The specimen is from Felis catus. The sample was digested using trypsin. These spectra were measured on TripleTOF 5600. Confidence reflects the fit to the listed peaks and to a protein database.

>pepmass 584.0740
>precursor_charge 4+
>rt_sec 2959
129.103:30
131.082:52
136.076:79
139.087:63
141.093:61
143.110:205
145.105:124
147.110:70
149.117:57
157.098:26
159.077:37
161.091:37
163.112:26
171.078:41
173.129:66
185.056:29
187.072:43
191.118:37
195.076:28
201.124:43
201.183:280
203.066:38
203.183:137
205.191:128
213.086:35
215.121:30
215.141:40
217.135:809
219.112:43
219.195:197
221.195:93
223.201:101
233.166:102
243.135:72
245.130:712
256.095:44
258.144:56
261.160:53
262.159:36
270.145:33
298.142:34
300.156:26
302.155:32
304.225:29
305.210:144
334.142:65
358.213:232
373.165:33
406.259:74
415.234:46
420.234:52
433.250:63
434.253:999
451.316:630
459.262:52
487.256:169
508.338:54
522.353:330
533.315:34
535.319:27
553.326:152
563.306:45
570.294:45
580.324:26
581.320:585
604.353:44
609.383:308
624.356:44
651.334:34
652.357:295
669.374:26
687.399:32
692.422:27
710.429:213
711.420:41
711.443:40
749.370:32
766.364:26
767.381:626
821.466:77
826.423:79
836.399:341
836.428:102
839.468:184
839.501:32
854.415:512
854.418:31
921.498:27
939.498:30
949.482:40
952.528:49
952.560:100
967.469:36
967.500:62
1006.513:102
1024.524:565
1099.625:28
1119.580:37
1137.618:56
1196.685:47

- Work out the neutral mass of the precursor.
  By the relation M = (m/z − 1.00728) × 4, M is 2332.267 Da.

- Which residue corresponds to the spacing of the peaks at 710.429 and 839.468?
  The gap comes to 129.039. The residue that fits is glutamate (E), residue mass 129.043.

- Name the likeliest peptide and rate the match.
  [+304.2054]-EFADSLGIPFLETSAK[+304.2054] (99%)

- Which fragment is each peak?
  434.25  b1+
451.32  y1+
767.38  b4+
581.32  b2+
1024.52  b7+
836.40  b5-H2O+
522.35  y2+
609.38  y3+
652.36  b3+
358.21  int. IPF
710.43  y4+
839.47  y5+
487.26  int. PFLE
553.33  a2+
305.21  cleaved tag
233.17  int. FL-CO
1006.51  b7-H2O+
952.56  y6+
826.42  a5+
821.47  y5-H2O+
406.26  a1+
173.13  int. SL-CO
967.50  b6+
1137.62  b8+
258.14  int. SLG
261.16  int. FL
420.23  y5++
131.08  int. SA-CO
1196.69  y8+
415.23  int. GIPF
563.31  b2-H2O+
624.36  a3+
201.12  int. SL
219.11  int. FA
187.07  int. AD
949.48  b6-H2O+
203.07  int. DS
191.12  int. FA-CO
159.08  int. SA
1119.58  b8-H2O+
749.37  b4-H2O+
854.42  b5+
939.50  a6+
185.06  int. DS-H2O
1099.63  y7+
692.42  y4-H2O+

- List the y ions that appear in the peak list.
  y1, y2, y3, y4, y5, y6, y7 and y8.